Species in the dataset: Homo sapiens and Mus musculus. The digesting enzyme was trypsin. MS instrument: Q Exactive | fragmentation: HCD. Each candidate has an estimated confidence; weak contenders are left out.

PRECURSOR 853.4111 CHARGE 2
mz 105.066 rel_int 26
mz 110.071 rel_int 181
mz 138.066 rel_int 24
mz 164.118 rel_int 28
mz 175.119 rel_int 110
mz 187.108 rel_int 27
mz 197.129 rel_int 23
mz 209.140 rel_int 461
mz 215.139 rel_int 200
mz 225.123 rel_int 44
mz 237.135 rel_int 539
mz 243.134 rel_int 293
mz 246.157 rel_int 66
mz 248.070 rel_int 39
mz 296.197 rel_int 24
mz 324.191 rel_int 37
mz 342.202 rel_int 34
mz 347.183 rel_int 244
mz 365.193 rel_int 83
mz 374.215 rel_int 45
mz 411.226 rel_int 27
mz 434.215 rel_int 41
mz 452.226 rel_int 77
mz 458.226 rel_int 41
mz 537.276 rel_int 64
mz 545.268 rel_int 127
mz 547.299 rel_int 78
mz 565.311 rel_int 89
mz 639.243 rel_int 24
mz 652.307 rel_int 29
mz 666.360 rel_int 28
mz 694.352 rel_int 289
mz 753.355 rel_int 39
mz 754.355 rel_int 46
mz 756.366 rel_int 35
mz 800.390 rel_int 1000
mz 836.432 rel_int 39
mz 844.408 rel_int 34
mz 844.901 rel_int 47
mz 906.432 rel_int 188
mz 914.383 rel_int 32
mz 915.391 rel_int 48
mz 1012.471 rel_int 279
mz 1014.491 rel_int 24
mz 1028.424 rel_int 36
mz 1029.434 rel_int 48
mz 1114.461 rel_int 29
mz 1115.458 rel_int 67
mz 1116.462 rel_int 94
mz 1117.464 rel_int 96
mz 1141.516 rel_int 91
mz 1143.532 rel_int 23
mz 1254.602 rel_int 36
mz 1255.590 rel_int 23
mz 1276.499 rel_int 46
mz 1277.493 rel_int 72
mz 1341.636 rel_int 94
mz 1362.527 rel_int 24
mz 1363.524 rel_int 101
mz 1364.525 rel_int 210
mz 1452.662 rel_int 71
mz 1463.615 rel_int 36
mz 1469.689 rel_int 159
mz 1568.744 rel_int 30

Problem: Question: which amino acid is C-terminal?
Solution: R, that is, arginine.

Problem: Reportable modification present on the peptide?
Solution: None to report.

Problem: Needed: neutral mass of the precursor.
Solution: 1704.808 Da; that is (m/z − 1.00728) times 2.

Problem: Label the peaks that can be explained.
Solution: 110.071 H immonium, 175.119 y1, 209.140 a2, 237.135 b2, 347.183 b3-H2O, 365.193 b3, 434.215 b4-H2O, 452.226 b4, 458.226 int. QSLE, 545.268 y5, 547.299 b5-H2O, 565.311 b5, 666.360 a6, 694.352 b6, 800.390 y8, 844.408 parent-H2O^2+, 844.901 parent-NH3^2+, 906.432 b8, 1012.471 y10, 1141.516 y11, 1254.602 y12, 1341.636 y13, 1452.662 y14-NH3, 1469.689 y14, 1568.744 y15

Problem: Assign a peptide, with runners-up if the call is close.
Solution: HVQSLEPDPGTPGSER (confidence 99%)
Apparently also in the isolation window: ELVSC[+57.0215]SNC[+57.0215]TDYQAR [z=2] - 243.134 b2, 246.157 y2, 342.202 b3, 374.215 y3, 537.276 y4, 652.307 y5, 753.355 y6, 1114.461 y9